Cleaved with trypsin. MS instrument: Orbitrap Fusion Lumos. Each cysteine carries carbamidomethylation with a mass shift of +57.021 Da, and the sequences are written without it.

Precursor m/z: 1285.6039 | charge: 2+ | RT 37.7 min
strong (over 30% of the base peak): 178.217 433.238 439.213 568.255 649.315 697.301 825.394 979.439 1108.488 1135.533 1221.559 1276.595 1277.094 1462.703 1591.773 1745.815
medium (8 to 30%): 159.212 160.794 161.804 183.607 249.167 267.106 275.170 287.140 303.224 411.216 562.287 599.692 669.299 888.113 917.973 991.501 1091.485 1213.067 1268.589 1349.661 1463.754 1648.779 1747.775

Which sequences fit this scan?
GMLHEEKPGEQILEGGSESESAQK (confidence 0.99)

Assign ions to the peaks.
275.170 y2+; 411.216 a4+; 433.238 y4+; 439.213 b4+; 562.287 y5+; 568.255 b5+; 649.315 y6+; 669.299 a6+; 697.301 b6+; 825.394 b7+; 979.439 y10+; 1091.485 b10-NH3+; 1108.488 b10+; 1221.559 y12+; 1276.595 parent-H2O++; 1277.094 parent-NH3++; 1349.661 b12+; 1462.703 y14+; 1591.773 b14+; 1648.779 b15+; 1745.815 y17+

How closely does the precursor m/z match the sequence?
Theoretical m/z 1285.6056; mass error -1.3 ppm.

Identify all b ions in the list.
b4, b5, b6, b7, b10, b12, b14 and b15.

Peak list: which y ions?
y2, y4, y5, y6, y10, y12, y14 and y17.

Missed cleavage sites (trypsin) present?
There are none.